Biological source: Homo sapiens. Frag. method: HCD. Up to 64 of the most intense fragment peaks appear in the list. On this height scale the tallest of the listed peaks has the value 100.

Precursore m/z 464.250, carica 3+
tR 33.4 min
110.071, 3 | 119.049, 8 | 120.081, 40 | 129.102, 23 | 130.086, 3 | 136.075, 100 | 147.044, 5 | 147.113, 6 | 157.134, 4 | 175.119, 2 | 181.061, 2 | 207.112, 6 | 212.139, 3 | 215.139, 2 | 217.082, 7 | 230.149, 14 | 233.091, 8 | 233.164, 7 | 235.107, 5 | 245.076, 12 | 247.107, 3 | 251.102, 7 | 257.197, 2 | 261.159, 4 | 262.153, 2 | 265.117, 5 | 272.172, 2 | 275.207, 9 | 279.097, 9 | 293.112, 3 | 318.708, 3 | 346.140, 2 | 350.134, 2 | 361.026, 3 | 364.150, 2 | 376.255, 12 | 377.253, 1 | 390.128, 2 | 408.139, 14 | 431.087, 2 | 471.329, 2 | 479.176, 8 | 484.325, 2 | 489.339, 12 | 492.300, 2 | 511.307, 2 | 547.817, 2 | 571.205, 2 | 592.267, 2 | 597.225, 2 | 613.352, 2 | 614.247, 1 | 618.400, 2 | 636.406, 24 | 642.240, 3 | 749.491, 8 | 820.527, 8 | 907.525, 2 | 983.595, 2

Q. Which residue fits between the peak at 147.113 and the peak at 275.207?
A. Taking the difference yields 128.094, in agreement with lysine (K), residue mass 128.095.

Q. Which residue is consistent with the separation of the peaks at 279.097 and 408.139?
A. With a residue mass of 129.043, glutamate (E) matches the gap of 129.042.

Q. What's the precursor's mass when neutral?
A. 1389.728 Da, found by subtracting 1.00728 from the m/z and multiplying the difference by 3.

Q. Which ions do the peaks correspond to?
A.
ion	m/z
y1	147.113
y2	275.207
y3	376.255
y4	489.339
y5	636.406
y5^2	318.708
y6	749.491
y7	820.527
y8	983.595
y8^2	492.300
b2	279.097
b3	408.139
b4	571.205
b5	642.240
y1-H2O	129.102
y1-NH3	130.086
y2-H2O	257.197
y4-H2O	471.329
y5-H2O	618.400
y9-H2O^2	547.817
b3-H2O	390.128
a2	251.102
a5	614.247
int. YA-CO	207.112
int. TK-H2O	212.139
int. LT	215.139
int. DE-CO	217.082
int. TK	230.149
int. IF-CO	233.164
int. YA	235.107
int. DE	245.076
int. IF	261.159
int. EY-CO	265.117
int. EY	293.112
int. EYA-H2O	346.140
int. EYA	364.150
int. DEYA	479.176
imm(F)	120.081
imm(Y)	136.075

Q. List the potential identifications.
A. YDEYAIFLTKK - very likely

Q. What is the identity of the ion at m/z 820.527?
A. Peak m/z 820.527 -> y7: the last 7 residues (AIFLTKK), charge 1+.